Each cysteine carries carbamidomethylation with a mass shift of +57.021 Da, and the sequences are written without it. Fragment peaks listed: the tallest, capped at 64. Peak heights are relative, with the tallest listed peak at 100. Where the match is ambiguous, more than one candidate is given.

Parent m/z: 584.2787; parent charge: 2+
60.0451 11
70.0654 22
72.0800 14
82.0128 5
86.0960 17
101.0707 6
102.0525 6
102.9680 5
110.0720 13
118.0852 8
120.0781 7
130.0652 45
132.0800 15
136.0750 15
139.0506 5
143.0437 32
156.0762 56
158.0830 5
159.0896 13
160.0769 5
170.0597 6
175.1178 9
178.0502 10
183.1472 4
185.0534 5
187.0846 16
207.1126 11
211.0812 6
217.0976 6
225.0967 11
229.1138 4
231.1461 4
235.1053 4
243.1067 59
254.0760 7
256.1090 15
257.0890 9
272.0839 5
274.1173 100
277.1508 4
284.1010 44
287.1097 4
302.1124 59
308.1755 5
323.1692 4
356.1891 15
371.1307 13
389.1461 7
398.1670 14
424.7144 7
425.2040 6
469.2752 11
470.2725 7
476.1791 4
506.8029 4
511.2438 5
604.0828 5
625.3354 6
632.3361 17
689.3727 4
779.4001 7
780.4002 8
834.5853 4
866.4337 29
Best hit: DWSFYLLSH 0.99
Modifications: none; Matched intensity: 62%; Observed mass: 1166.543 Da; Termini: one end was not made by the enzyme; Order not fixed by the main ion series: D1-W2
Interpreted peaks:
60.0451 Imm-S
86.0960 Imm-L/I
110.0720 Imm-H
120.0781 Imm-F
136.0750 Imm-Y
156.0762 y1
159.0896 Imm-W
207.1126 internal-SF-CO
217.0976 internal-SF-H2O
225.0967 y2-H2O
235.1053 internal-SF
243.1067 y2
274.1173 a2
277.1508 internal-YL
284.1010 b2-H2O
302.1124 b2
356.1891 y3
371.1307 b3-H2O
389.1461 b3
398.1670 internal-SFY
424.7144 y7-H2O^2
469.2752 y4
632.3361 y5
779.4001 y6
866.4337 y7

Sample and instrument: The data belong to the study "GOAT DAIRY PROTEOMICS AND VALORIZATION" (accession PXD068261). Sampled organism(s): Capra hircus. Sample details: strain: Murciano-Granadina; material: mature milk whey; time: full lactation; method: reversed-phase LC-MS/MS, positive mode, Q-TOF. Proteins were digested with trypsin.